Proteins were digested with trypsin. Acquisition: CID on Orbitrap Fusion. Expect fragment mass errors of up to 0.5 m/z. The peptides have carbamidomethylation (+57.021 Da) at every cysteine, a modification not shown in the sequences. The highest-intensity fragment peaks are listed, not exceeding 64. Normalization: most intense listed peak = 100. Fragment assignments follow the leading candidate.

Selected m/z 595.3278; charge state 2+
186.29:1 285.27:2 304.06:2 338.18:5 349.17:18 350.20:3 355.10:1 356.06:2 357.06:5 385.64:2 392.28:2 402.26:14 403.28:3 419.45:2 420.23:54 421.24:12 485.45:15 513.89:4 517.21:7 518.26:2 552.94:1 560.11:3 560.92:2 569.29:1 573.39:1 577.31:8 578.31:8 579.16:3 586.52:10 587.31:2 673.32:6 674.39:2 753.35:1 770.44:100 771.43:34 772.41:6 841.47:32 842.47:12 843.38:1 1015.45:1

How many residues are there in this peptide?
It has 11 residues.

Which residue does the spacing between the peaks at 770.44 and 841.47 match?
They sit 71.03 apart, and that matches alanine (A) (residue mass 71.04).

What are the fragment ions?
* 304.06 = y2 +ER
* 770.44 = y7
* 841.47 = y8 +A
* 485.45 = y9^2+ +K
* 513.89 = y10^2+ +G
* 349.17 = b3 +YGK
* 420.23 = b4 +A
* 772.41 = b8
* 1015.45 = b10 +NE
* 402.26 = b4-H2O
* 586.52 = parent-H2O^2+
* 350.20 = b3 isotope
* 771.43 = y7 isotope
* 842.47 = y8 isotope

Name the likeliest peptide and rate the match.
YGKAPGVVNER, probability 99%

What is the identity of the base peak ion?
For m/z 770.44, the assignment is y7: the last 7 residues (PGVVNER), charge 1+.